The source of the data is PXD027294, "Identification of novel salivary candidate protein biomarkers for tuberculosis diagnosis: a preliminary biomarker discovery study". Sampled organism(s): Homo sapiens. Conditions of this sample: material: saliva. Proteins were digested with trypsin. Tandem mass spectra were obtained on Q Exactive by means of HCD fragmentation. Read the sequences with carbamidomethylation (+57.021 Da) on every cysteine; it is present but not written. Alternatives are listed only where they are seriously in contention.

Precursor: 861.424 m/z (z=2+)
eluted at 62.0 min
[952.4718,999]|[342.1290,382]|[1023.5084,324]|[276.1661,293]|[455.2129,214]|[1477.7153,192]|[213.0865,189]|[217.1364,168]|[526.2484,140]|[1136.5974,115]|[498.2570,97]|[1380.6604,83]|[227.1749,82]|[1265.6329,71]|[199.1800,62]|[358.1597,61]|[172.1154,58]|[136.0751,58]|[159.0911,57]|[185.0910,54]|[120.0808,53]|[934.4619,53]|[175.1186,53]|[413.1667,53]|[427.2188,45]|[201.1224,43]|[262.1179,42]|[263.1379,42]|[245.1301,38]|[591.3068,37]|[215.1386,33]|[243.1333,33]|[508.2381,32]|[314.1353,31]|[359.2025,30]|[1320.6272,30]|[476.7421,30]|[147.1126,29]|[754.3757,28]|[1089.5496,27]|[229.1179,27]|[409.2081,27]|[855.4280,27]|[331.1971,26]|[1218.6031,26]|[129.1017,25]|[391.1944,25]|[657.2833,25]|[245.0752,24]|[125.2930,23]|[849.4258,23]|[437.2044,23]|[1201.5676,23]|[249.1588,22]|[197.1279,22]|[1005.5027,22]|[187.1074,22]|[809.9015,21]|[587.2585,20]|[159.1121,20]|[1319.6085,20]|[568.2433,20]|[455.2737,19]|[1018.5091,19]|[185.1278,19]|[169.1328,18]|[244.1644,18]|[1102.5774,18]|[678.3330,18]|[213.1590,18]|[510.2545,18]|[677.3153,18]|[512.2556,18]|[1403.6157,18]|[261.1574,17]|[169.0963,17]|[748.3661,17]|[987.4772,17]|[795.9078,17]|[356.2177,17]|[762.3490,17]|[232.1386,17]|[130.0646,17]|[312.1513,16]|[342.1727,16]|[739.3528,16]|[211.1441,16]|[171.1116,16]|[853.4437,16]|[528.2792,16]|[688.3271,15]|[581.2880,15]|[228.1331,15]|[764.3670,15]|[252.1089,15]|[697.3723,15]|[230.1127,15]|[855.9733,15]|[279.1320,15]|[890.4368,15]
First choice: MIPDELAPTYSLDTR, confident, 99%
Modified residues: none
Molecular formula: C75H120N18O26S
Monoisotopic mass: 1720.8342 Da
Species: Homo sapiens
Neutral mass: 1720.833 Da
Termini: one end was not made by the enzyme
Order not shown by the fragments: S11-L12
Annotation: imm(Y) = 136.0751 | internal AP = 169.0963 | y1 = 175.1186 | internal PD-28 = 185.0910 | internal LA = 185.1278 | internal SL = 201.1224 | internal IP = 211.1441 | internal PD = 213.0865 | internal EL-28 = 215.1386 | a2 = 217.1364 | internal LD = 229.1179 | internal EL = 243.1333 | internal DE = 245.0752 | b2 = 245.1301 | y2 = 276.1661 | internal PDE = 342.1290 | internal DEL = 358.1597 | y3 = 391.1944 | internal IPDE = 455.2129 | y8^2 = 476.7421 | y9^2 = 512.2556 | internal PDELA = 526.2484 | b5-18 = 568.2433 | y5 = 591.3068 | internal PTYSLD = 677.3153 | y13^2 = 739.3528 | y6 = 754.3757 | y14^2 = 795.9078 | b8-18 = 849.4258 | y7 = 855.4280 | y8-18 = 934.4619 | y8 = 952.4718 | y9-18 = 1005.5027 | y9 = 1023.5084 | y10 = 1136.5974 | y11 = 1265.6329 | y12 = 1380.6604 | y13 = 1477.7153